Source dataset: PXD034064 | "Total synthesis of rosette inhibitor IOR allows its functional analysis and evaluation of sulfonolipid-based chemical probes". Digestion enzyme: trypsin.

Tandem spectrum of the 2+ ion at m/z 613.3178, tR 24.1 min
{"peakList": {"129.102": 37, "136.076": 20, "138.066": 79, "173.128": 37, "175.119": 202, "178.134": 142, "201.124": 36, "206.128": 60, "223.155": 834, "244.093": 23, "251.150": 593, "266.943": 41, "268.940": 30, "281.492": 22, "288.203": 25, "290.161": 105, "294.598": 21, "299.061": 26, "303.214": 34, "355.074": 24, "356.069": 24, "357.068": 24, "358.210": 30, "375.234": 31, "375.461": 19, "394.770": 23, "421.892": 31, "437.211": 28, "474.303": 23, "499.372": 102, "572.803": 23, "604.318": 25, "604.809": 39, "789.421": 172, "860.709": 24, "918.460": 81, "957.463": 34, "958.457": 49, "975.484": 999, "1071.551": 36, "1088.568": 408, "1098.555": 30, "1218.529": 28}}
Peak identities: 175.12 (y1 +R), 288.20 (y2 +I), 375.23 (y3 +S), 474.30 (y4 +V), 789.42 (y7 +SNN), 918.46 (y8 +E), 975.48 (y9 +G), 1088.57 (y10 +L), 251.15 (b2 +HL), 437.21 (b4 +GE), 358.21 (y3-NH3), 958.46 (y9-NH3), 1071.55 (y10-NH3), 290.16 (b3-H2O), 223.16 (a2), 604.81 (parent-NH3 2+), 173.13 (int SI-CO), 201.12 (int SI)
Candidates, best first:
#1 HLGESNNVSIR	high
Modified residues: none; Formula: C50H84N18O18; Precursor error: -0.0 ppm; Bonds covered: 8 of 10; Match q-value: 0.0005; Protein: K Homology domain-containing protein (PTSG_00962, F2TY00); Residues: 817-827; Species: Salpingoeca rosetta; Observed mass: 1224.621 Da; Residues whose order the peaks leave open: S5-N7